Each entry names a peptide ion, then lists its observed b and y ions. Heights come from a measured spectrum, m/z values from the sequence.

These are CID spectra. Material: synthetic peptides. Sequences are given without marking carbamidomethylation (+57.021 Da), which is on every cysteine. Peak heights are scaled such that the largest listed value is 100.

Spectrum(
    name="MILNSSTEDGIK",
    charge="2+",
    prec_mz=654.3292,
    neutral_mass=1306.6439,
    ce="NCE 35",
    Mz=np.array([245.132, 260.197, 317.218, 358.216, 375.187, 432.245, 472.259, 532.267, 559.291, 561.288, 588.809, 646.323, 662.336, 747.371, 749.368, 836.400, 876.413, 950.443, 991.440, 1048.462, 1063.527, 1161.546, 1176.611]),
    h=np.array([27, 1, 5, 14, 1, 6, 14, 30, 12, 6, 8, 60, 10, 2, 29, 42, 3, 62, 5, 2, 100, 9, 4]),
    assignment=["b2", "y2", "y3", "b3", "y7++", "y4", "b4", "y10++", "b5", "y5", "y11++", "b6", "y6", "b7", "y7", "y8", "b8", "y9", "b9", "b10", "y10", "b11", "y11"]
)

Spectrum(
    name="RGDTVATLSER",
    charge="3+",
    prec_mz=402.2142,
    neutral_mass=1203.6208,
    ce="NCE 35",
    Mz=np.array([152.584, 165.082, 175.119, 196.100, 214.130, 252.642, 265.140, 300.659, 303.166, 304.162, 329.157, 338.685, 351.182, 388.219, 391.194, 407.725, 430.204, 438.743, 451.241, 496.256, 504.278, 524.767, 529.273, 600.310, 605.325, 676.362, 701.358, 814.442]),
    h=np.array([1, 1, 11, 1, 1, 13, 18, 38, 36, 16, 44, 51, 32, 6, 100, 25, 22, 1, 24, 8, 29, 2, 54, 25, 26, 14, 14, 1]),
    assignment=["y2++", "b3++", "y1", "y3++", "b2", "y4++", "b5++", "b6++", "y5++", "y2", "b3", "y6++", "b7++", "y7++", "y3", "b8++", "b4", "y8++", "b9++", "y9++", "y4", "y10++", "b5", "b6", "y5", "y6", "b7", "b8"]
)

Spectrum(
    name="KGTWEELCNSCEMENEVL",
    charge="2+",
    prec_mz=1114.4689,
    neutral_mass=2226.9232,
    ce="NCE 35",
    Mz=np.array([360.213, 473.251, 474.256, 602.293, 603.266, 603.298, 683.282, 731.336, 734.339, 813.323, 844.420, 863.382, 877.845, 934.866, 999.387, 1004.451, 1023.412, 1048.922, 1118.494, 1205.526, 1224.487, 1365.556, 1384.518, 1494.599, 1497.602, 1625.639, 1626.644, 1754.682, 1755.687, 1868.725, 1941.766, 1997.767]),
    h=np.array([1, 1, 3, 5, 7, 7, 1, 8, 2, 2, 21, 5, 7, 9, 100, 16, 4, 84, 2, 9, 5, 7, 7, 13, 4, 12, 7, 10, 7, 2, 1, 1]),
    assignment=["y3", "b4", "y4", "b5", "b10++", "y5", "b11++", "b6", "y6", "b13++", "b7", "y7", "b14++", "b15++", "b16++", "b8", "y8", "b17++", "b9", "b10", "y10", "b11", "y11", "b12", "y12", "b13", "y13", "b14", "y14", "b15", "y15", "b16"]
)

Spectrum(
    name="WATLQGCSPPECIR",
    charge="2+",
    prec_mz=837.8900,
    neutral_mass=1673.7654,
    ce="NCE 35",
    Mz=np.array([258.124, 288.203, 359.171, 448.234, 472.255, 538.237, 577.276, 600.314, 602.266, 657.336, 658.808, 674.329, 709.332, 744.850, 771.382, 817.366, 858.414, 904.398, 1001.451, 1018.444, 1075.466, 1098.504, 1203.525, 1227.546, 1316.609, 1387.577, 1417.656, 1488.693, 1500.661]),
    h=np.array([2, 1, 8, 12, 4, 2, 3, 9, 19, 4, 9, 13, 26, 1, 100, 7, 35, 13, 4, 15, 78, 1, 31, 7, 5, 1, 3, 1, 6]),
    assignment=["b2", "y2", "b3", "y3", "b4", "y9++", "y4", "b5", "y10++", "b6", "y11++", "y5", "y12++", "y13++", "y6", "b7", "y7", "b8", "b9", "y8", "y9", "b10", "y10", "b11", "y11", "b12", "y12", "y13", "b13"]
)

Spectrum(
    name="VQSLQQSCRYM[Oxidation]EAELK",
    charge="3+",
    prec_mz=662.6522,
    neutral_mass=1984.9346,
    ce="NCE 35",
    Mz=np.array([195.123, 228.134, 260.197, 295.163, 315.166, 389.239, 428.250, 450.213, 460.277, 528.263, 544.269, 556.309, 589.319, 608.278, 651.794, 684.367, 699.319, 715.824, 736.355, 763.840, 771.400, 779.853, 799.359, 836.395, 863.880, 879.911, 899.418, 920.422, 931.430, 943.940, 1055.519, 1087.531, 1250.595, 1302.582, 1397.630]),
    h=np.array([1, 4, 2, 1, 1, 1, 1, 1, 1, 1, 1, 1, 1, 1, 6, 1, 1, 5, 1, 1, 1, 9, 1, 11, 2, 100, 1, 1, 1, 3, 1, 1, 1, 1, 1]),
    assignment=["y3++", "b2", "y2", "y5++", "b3", "y3", "b4", "y7++", "y4", "y8++", "b9++", "b5", "y5", "y9++", "y10++", "b6", "b11++", "y11++", "y6", "b12++", "b7", "y12++", "b13++", "y13++", "b14++", "y14++", "y7", "b15++", "b8", "y15++", "y8", "b9", "b10", "y10", "b11"]
)

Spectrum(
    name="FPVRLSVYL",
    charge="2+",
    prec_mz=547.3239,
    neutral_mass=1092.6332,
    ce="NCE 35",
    Mz=np.array([245.128, 295.165, 344.197, 394.234, 400.245, 425.263, 473.790, 481.266, 481.777, 500.298, 594.350, 613.382, 700.414, 750.451, 799.482, 849.519, 946.572, 962.546]),
    h=np.array([4, 54, 2, 6, 5, 3, 24, 5, 56, 8, 2, 7, 14, 6, 100, 13, 4, 27]),
    assignment=["b2", "y2", "b3", "y3", "b7++", "y7++", "y8++", "y4", "b8++", "b4", "y5", "b5", "b6", "y6", "b7", "y7", "y8", "b8"]
)

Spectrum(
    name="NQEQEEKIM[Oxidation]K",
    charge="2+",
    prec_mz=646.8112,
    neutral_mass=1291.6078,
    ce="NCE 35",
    Mz=np.array([243.109, 294.148, 372.151, 397.210, 407.232, 443.699, 461.239, 500.210, 500.241, 525.760, 535.327, 573.758, 589.790, 629.253, 664.370, 758.295, 793.412, 886.390, 921.471, 999.474, 1050.514, 1146.510, 1178.572]),
    h=np.array([25, 22, 26, 1, 23, 3, 5, 18, 18, 11, 39, 13, 22, 100, 25, 19, 31, 18, 38, 41, 62, 32, 1]),
    assignment=["b2", "y2", "b3", "y6++", "y3", "b7++", "y7++", "b4", "b8++", "y8++", "y4", "b9++", "y9++", "b5", "y5", "b6", "y6", "b7", "y7", "b8", "y8", "b9", "y9"]
)

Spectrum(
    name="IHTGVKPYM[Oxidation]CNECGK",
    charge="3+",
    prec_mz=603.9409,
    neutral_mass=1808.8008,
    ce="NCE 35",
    Mz=np.array([176.603, 204.134, 205.113, 247.107, 251.150, 352.198, 364.165, 367.221, 384.144, 409.219, 448.753, 457.662, 493.208, 508.288, 522.271, 539.194, 587.720, 607.250, 636.383, 651.767, 659.308, 701.302, 723.829, 729.812, 733.436, 767.281, 780.336, 803.844, 832.355, 848.866, 896.499, 914.316, 1043.534, 1077.380, 1174.433, 1302.528, 1317.608, 1446.650, 1458.617]),
    h=np.array([1, 1, 1, 1, 26, 2, 4, 1, 1, 1, 1, 1, 1, 1, 1, 4, 5, 1, 1, 5, 1, 1, 1, 35, 1, 3, 100, 1, 3, 1, 1, 1, 1, 1, 4, 1, 1, 1, 1]),
    assignment=["b3++", "y2", "b4++", "y4++", "b2", "b3", "y3", "b7++", "y6++", "b4", "b8++", "y7++", "y4", "b5", "b9++", "y8++", "y9++", "y5", "b6", "y10++", "b11++", "y11++", "b12++", "y12++", "b7", "y6", "y13++", "b13++", "b14++", "y14++", "b8", "y7", "b9", "y8", "y9", "y10", "b11", "b12", "y12"]
)

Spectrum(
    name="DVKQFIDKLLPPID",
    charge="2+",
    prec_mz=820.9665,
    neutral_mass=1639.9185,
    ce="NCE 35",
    Mz=np.array([247.129, 344.182, 441.234, 471.256, 512.308, 544.311, 554.318, 585.842, 618.325, 649.871, 667.403, 697.906, 713.919, 731.409, 754.448, 763.453, 795.497, 846.436, 910.524, 974.531, 1023.608, 1087.615, 1170.677, 1200.699, 1297.751, 1298.735, 1394.804]),
    h=np.array([1, 7, 78, 3, 1, 1, 3, 1, 1, 2, 1, 6, 9, 10, 44, 13, 6, 5, 4, 3, 2, 5, 4, 100, 6, 3, 1]),
    assignment=["y2", "y3", "y4", "b4", "y9++", "b9++", "y5", "y10++", "b5", "y11++", "y6", "b12++", "y12++", "b6", "b13++", "y13++", "y7", "b7", "y8", "b8", "y9", "b9", "y10", "b10", "b11", "y11", "b12"]
)

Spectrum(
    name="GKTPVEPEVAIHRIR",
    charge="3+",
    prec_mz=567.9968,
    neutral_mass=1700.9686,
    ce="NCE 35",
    Mz=np.array([175.119, 186.124, 242.150, 287.171, 288.203, 291.185, 355.198, 383.246, 384.224, 432.780, 444.304, 469.253, 483.293, 497.301, 545.828, 561.314, 581.363, 610.349, 612.335, 629.843, 659.883, 694.447, 707.894, 708.410, 709.388, 758.933, 764.436, 765.484, 822.981, 838.430, 864.553, 937.499, 993.595, 1008.536, 1090.648, 1121.620]),
    h=np.array([1, 5, 1, 3, 1, 1, 1, 1, 1, 2, 1, 1, 1, 1, 7, 1, 1, 2, 1, 1, 2, 1, 1, 100, 33, 48, 1, 1, 1, 1, 1, 1, 1, 1, 1, 1]),
    assignment=["y1", "b2", "b5++", "b3", "y2", "y4++", "b7++", "y6++", "b4", "y7++", "y3", "b9++", "b5", "y8++", "y9++", "b11++", "y4", "y10++", "b6", "b12++", "y11++", "y5", "b13++", "y12++", "b7", "y13++", "b14++", "y6", "y14++", "b8", "y7", "b9", "y8", "b10", "y9", "b11"]
)